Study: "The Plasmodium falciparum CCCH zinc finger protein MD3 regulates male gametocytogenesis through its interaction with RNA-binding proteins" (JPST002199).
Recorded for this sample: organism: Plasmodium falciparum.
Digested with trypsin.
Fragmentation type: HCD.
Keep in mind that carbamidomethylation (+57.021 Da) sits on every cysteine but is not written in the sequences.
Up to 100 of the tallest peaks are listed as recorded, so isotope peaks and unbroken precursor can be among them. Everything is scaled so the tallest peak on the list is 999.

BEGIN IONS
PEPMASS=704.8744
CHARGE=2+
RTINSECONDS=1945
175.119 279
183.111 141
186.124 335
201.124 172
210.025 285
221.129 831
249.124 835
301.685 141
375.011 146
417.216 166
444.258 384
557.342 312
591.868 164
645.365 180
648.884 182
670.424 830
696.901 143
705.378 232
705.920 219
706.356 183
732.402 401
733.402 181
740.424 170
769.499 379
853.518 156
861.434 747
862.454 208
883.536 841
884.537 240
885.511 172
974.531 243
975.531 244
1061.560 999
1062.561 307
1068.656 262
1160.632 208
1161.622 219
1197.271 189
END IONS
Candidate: TFVSIESAAQISR 0.99
Calculated mass: 1407.7358 Da
Bond coverage: 7 of 12
Stretches of unproven order: T1-F2, A8-S12
Peaks accounted for: 175.119 (y1), 201.124 (SI internal), 221.129 (a2), 249.124 (b2), 417.216 (b4-H2O), 645.365 (y6), 732.402 (y7), 733.402 (y7 13C), 861.434 (y8), 974.531 (y9), 975.531 (y9 13C), 1061.560 (y10), 1062.561 (y10 13C), 1160.632 (y11)
Likely also present: LDIGKNVILPTAR [z=2] - 444.258 (y4), 557.342 (y5), 670.424 (y6), 769.499 (y7), 853.518 (b8), 883.536 (y8), 1068.656 (y10)